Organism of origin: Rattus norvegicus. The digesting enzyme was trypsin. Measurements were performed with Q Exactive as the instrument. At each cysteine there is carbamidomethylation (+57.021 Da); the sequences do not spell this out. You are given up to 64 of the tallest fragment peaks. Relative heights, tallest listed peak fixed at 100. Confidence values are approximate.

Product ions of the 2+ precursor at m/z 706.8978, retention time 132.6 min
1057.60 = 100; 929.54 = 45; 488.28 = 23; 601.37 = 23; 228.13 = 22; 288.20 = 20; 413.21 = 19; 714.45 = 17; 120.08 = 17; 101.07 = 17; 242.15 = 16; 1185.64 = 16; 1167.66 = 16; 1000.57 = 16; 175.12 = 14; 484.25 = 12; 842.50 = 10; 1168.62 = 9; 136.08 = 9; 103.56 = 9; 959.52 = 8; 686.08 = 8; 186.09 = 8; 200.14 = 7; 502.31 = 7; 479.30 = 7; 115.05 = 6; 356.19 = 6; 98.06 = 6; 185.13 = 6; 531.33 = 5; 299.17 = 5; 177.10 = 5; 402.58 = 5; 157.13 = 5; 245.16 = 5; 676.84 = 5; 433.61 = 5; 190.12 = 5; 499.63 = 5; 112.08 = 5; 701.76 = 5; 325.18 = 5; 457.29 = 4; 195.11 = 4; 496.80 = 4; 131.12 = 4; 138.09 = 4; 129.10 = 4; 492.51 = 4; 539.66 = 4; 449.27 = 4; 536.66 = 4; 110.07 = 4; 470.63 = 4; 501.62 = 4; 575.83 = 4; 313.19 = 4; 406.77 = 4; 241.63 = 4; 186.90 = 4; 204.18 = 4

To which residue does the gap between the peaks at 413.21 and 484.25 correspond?
A difference of 71.04 is observed; it matches alanine (A), residue mass 71.04.

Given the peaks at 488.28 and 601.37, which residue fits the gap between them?
Here the gap is 113.09, a match for leucine or isoleucine (L/I) with its residue mass of 113.08.

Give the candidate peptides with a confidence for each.
[+43.0058]-ALQGASQIIAEIR
P(correct): 0.85
Next best: something unlisted - 0.15

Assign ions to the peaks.
101.07 [imm. Q], 115.05 [b_1], 157.13 [int. IA-CO], 175.12 [y_1], 185.13 [int. IA], 186.09 [int. QG], 200.14 [a_2], 228.13 [b_2], 242.15 [int. LQ], 288.20 [y_2], 299.17 [int. LQG], 356.19 [b_3], 413.21 [b_4], 484.25 [b_5], 488.28 [y_4], 601.37 [y_5], 714.45 [y_6], 842.50 [y_7], 929.54 [y_8], 1057.60 [y_10], 1167.66 [y_11-H2O]

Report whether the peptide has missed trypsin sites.
None present.